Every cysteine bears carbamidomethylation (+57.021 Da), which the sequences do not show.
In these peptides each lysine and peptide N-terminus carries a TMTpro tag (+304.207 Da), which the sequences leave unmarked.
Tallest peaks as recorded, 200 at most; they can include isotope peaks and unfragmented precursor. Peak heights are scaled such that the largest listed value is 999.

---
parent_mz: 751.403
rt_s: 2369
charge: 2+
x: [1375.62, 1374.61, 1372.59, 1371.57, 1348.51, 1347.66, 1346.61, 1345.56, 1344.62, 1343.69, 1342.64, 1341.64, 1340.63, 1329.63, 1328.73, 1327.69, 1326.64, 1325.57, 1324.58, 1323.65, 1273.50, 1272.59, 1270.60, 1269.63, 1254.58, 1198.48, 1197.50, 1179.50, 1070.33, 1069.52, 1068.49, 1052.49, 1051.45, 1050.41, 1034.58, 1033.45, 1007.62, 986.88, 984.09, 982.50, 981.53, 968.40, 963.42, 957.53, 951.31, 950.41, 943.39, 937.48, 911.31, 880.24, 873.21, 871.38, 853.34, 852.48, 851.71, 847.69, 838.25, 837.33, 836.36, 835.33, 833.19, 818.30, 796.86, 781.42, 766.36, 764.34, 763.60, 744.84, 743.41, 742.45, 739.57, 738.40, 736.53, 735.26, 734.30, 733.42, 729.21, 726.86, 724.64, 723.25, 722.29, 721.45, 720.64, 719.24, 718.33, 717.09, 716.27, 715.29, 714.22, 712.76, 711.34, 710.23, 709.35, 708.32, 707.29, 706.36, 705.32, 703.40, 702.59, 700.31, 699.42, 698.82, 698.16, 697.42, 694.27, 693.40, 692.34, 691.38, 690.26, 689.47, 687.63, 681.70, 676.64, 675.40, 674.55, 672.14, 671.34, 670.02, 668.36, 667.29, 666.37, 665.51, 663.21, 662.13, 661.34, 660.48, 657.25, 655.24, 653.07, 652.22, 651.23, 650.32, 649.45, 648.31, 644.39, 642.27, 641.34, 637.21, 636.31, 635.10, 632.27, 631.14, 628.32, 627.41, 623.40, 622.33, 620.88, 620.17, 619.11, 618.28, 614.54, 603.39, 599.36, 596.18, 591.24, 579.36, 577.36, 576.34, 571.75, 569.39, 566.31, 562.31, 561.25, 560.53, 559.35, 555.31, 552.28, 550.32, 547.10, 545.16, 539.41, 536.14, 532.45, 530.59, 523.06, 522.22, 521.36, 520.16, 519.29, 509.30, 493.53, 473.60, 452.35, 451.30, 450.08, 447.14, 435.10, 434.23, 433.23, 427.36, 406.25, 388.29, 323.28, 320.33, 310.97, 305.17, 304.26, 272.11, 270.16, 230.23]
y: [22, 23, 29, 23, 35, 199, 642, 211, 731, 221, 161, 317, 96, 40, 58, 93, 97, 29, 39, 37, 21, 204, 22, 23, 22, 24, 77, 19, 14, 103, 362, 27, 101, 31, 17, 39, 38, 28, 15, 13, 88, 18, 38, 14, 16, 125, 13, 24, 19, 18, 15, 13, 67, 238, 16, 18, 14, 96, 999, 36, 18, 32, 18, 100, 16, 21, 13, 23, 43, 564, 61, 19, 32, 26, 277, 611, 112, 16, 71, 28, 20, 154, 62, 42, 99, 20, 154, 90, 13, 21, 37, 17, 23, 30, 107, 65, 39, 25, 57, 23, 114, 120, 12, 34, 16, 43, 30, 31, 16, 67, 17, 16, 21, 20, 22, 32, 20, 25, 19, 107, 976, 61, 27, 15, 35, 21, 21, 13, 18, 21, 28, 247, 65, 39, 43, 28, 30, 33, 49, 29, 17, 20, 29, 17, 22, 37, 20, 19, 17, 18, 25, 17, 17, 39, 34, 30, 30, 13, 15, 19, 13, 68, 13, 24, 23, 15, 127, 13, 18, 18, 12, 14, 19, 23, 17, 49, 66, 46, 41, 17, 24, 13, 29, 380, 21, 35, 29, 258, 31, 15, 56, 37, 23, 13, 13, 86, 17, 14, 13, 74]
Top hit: ESEADNTK
Probability correct: 99%
Modifications: only the fixed ones | Chemical formula: C50[13C]14H106N12[15N]4O24 | Theoretical neutral mass: 1500.7917 Da | Bonds covered: 7 of 7 | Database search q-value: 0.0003 | Protein's organism: Homo sapiens | Measured neutral mass: 1500.791 Da | Order not shown by the fragments: none
Peak labels:
a1+: 406.25
y1-H2O+: 433.23
b1+: 434.23
b1+ isotope: 435.10
y1+: 451.30
y1+ isotope: 452.35
b2+: 521.36
y2+: 552.28
a3+: 622.33
b3+: 650.32
b3+ isotope: 651.23
y3+: 666.37
y3+ isotope: 667.29
b4+: 721.45
b4+ isotope: 722.29
p-H2O++: 742.45
y4-NH3+: 764.34
y4+: 781.42
b5+: 836.36
b5+ isotope: 837.33
y5+: 852.48
y5+ isotope: 853.34
b6+: 950.41
b6+ isotope: 951.31
y6+: 981.53
y6+ isotope: 982.50
b7-H2O+: 1033.45
b7-H2O+ isotope: 1034.58
b7+: 1051.45
b7+ isotope: 1052.49
y7+: 1068.49
y7+ isotope: 1069.52

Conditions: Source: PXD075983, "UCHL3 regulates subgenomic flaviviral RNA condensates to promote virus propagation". This one is from Homo sapiens. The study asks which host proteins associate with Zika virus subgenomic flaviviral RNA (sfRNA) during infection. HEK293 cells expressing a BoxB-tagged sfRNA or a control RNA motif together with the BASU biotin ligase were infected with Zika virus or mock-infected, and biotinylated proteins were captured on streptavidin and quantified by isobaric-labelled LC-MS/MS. The sample: strain: HEK293; material: streptavidin pulldown of cell lysate; extract: biotinylated proteins (BASU proximity labelling, streptavidin enrichment); mixed conditions: ZIKV sfRNA-BoxB or control RNA motif, Zika virus or mock infection. Protein digestion was performed with trypsin. The measurements used Q Exactive HF as the mass spectrometer and CID for fragmentation. Fragments were measured at unit resolution, so match them within 0.5 m/z.